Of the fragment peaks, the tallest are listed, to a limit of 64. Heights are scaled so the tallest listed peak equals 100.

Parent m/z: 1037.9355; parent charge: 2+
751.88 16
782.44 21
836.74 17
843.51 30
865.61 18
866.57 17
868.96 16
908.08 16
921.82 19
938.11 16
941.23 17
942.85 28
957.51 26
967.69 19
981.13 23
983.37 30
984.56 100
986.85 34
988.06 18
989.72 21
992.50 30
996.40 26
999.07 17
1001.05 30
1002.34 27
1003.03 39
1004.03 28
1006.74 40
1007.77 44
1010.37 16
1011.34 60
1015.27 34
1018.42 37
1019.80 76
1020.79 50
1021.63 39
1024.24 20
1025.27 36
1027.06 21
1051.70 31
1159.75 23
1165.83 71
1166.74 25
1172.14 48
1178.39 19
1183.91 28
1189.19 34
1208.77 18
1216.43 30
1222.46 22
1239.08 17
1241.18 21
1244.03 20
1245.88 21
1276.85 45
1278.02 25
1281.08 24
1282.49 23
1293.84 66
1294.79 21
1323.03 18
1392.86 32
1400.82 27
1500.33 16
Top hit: YFEDQVQNGEW(diox)DEVER - outside chance
Labelled peaks: 782.44 b6 | 865.61 y6 | 1051.70 y8 | 1165.83 y9 | 1166.74 y9 M+1 | 1293.84 y10 | 1294.79 y10 M+1 | 1392.86 y11

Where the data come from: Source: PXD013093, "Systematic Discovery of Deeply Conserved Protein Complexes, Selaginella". The sample was taken from Selaginella moellendorffii. Experimental condition: run type: fraction series; material: green tissue; extract: native protein extract, size exclusion chromatography; fraction: SEC fraction 12. The proteins underwent trypsin digestion. Mass spectrometer: Orbitrap Fusion Lumos. Fragment tolerance: 0.5 m/z.